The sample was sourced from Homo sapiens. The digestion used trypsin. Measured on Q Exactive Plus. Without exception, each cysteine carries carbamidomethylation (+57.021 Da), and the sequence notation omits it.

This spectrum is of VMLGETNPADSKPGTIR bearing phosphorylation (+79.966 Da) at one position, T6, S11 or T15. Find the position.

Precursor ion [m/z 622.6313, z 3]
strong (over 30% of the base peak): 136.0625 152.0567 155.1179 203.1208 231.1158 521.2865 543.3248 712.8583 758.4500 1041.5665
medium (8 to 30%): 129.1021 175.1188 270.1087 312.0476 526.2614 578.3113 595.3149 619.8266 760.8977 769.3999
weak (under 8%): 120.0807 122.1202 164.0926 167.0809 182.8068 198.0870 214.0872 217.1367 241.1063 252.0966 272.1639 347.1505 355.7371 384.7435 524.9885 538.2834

With the modification at T6, the peptide reads VMLGET[+79.9663]NPADSKPGTIR. On the basis of y10(2+) at 521.2865, y7 at 758.4500 and y10 at 1041.5665, the site that fits is T6, not S11. ion(s): y5 at 543.3248, y7 at 758.4500 and y10 at 1041.5665 | fits: T6 | does not fit: T15.

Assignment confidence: 99%
Fragment annotation:
* 175.1188 = y1
* 203.1208 = a2
* 231.1158 = b2
* 272.1639 = y5(2+)
* 521.2865 = y10(2+)
* 543.3248 = y5
* 578.3113 = y11(2+)
* 619.8266 = y12-H3PO4(2+)
* 712.8583 = y14-H3PO4(2+)
* 758.4500 = y7
* 769.3999 = y15-H3PO4(2+)
* 1041.5665 = y10